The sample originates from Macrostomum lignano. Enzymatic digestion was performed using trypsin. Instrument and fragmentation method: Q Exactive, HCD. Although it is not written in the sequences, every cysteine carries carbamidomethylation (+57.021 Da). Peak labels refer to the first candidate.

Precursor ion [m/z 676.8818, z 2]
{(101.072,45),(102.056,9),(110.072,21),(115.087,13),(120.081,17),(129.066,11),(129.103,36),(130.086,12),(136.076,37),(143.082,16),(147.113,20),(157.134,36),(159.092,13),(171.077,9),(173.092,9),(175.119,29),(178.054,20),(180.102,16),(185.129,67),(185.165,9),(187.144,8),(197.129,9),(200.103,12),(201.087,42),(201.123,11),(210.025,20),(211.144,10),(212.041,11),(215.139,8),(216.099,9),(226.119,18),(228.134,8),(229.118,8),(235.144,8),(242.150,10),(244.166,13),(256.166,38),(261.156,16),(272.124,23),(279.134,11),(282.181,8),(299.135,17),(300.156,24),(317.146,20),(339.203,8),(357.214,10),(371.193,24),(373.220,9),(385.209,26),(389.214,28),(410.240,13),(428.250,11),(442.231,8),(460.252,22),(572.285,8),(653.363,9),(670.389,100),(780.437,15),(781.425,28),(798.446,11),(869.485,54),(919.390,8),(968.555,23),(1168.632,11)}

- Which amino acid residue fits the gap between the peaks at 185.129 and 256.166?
  The gap comes to 71.037. The residue that fits is alanine (A), residue mass 71.037.

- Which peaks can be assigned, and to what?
  147.113 (y1+), 261.156 (y2+), 389.214 (y4+), 460.252 (y5+), 670.389 (y7+), 798.446 (y8+), 869.485 (y9+), 968.555 (y10+), 1168.632 (y12+), 185.129 (b2+), 256.166 (b3+), 385.209 (b4+), 129.103 (y1-H2O+), 130.086 (y1-NH3+), 653.363 (y7-NH3+), 781.425 (y8-NH3+), 157.134 (a2+), 357.214 (a4+), 115.087 (AA-CO internal), 129.066 (AG internal), 143.082 (AA internal), 173.092 (AE-CO internal), 200.103 (AQ internal), 201.087 (AE internal), 201.123 (EV-CO internal), 211.144 (PL internal), 226.119 (QP internal), 229.118 (EV internal), 242.150 (LAG internal), 272.124 (AAE internal), 282.181 (PLA internal), 300.156 (AEV internal), 339.203 (QPL internal), 371.193 (AAEV internal), 410.240 (AQPL internal), 101.072 (Imm-Q), 102.056 (Imm-E)

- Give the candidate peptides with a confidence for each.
  LAAEVAQPLAGANK (near certain)